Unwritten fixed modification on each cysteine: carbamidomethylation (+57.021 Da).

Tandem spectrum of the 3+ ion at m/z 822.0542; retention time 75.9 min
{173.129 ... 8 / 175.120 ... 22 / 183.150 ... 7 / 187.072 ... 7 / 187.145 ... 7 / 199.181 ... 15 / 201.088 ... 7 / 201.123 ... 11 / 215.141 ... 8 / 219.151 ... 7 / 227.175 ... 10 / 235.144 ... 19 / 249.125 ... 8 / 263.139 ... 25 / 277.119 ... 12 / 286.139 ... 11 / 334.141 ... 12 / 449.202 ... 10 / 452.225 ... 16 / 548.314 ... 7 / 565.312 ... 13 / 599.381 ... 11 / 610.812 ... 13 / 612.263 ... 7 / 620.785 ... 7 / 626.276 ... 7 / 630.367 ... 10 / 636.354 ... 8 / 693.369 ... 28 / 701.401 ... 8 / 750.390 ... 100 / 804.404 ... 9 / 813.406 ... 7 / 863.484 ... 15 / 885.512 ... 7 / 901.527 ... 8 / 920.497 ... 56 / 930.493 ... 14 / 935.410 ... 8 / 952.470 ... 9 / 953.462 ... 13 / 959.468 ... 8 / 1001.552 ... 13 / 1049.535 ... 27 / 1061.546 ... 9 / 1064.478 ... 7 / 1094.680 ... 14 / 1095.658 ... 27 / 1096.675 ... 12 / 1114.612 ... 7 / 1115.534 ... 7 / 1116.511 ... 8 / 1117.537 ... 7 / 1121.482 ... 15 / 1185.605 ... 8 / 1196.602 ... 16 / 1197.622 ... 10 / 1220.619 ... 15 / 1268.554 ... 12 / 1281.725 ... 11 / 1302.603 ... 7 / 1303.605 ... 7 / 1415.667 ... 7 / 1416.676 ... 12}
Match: LTM[+31.9898]KDNEAEGFFEGLGGAIYNR [0.80]
Neutral mass: 2463.141 Da
Marked peaks:
175.12 y1
187.07 int EG
187.15 a2
201.09 int EA
215.14 b2
249.13 int FE-CO
277.12 int FE
334.14 int EGF
452.23 y3
565.31 y4
626.28 b11-NH3(2+)
636.35 y5
693.37 y6
750.39 y7
863.48 y8
920.50 y9
935.41 b8
1049.54 y10
1064.48 b9
1116.51 y20-H2O(2+)
1121.48 b10
1196.60 y11
1268.55 b11

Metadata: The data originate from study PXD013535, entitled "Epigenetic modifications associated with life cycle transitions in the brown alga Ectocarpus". organism=Ectocarpus siliculosus. Conditions of this sample: strain: Ec32; material: histones from isolated nuclei; extract: acid-extracted histones, SDS-PAGE gel band, protease digest. The proteins underwent trypsin digestion. Data were collected with HCD fragmentation on Q Exactive HF-X.